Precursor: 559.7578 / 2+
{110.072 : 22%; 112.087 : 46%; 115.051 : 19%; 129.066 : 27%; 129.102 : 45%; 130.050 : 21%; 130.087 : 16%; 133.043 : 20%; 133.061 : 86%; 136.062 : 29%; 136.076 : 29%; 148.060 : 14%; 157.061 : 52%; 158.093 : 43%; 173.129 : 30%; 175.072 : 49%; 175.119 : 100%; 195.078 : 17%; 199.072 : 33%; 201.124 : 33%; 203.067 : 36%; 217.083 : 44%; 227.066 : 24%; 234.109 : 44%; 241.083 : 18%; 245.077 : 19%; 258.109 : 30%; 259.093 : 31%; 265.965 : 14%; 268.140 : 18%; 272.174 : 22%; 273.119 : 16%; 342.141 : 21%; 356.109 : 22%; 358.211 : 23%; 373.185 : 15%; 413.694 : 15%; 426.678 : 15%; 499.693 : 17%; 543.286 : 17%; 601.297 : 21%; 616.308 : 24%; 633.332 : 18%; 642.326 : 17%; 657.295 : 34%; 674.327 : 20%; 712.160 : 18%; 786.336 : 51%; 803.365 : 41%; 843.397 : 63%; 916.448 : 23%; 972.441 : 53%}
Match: SDLERQNQE (0.99)
Mods: none; Error: +1.0 ppm; Share of listed intensity explained: 31%; Bonds covered: 6 of 8; Precursor neutral mass: 1117.501 Da; Specificity: one end was not made by the enzyme
Peaks accounted for:
112.087	immonium R-NH3
130.050	y1-H2O
148.060	y1
175.072	a2
203.067	b2
258.109	y2-H2O
259.093	y2-NH3
413.694	b7-NH3++
601.297	b5
657.295	y5-NH3
674.327	y5
786.336	y6-NH3
803.365	y6
843.397	b7
916.448	y7

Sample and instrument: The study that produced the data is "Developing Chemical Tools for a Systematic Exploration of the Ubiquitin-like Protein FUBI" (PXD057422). This one is from Homo sapiens. Experimental condition: strain: HEK293T; material: cell lysate pulldown; extract: neutravidin affinity pulldown. The proteins were cleaved with trypsin. Source instrument: Orbitrap Exploris 480. The software merged each recognised isotope cluster into one peak at charge 1.